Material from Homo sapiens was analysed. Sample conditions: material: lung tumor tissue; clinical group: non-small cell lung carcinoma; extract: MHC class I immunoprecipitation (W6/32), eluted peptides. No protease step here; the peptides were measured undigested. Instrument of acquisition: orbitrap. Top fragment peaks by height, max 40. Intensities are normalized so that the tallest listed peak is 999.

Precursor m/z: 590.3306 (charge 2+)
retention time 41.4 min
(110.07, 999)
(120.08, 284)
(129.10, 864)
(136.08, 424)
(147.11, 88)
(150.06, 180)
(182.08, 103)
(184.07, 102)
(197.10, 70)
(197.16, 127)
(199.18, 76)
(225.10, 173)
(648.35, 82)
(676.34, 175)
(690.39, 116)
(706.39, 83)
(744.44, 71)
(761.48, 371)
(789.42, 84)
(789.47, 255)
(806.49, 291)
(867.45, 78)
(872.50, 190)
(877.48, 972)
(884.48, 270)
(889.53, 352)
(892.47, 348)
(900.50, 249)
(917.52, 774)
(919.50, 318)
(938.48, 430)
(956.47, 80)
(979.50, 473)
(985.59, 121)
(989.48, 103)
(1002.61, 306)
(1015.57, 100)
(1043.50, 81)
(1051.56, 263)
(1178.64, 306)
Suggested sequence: KIYREVQIM (fairly confident, 85%); alternatively KIYREVQLM (doubtful, 15%)
Leucine and isoleucine cannot be told apart here.
Mods: none
Formula: C53H90N14O14S
Precursor mass error: -1.3 ppm
Matched intensity: 26%
Bond coverage: 5 of 8
Measured neutral mass: 1178.647 Da
Ions assigned (first sequence): {"immonium Y": 136.08, "y_1": 150.06, "b_5": 690.39, "a_7": 889.53, "b_7-NH3": 900.50, "b_7": 917.52, "y_7": 938.48, "y_8": 1051.56}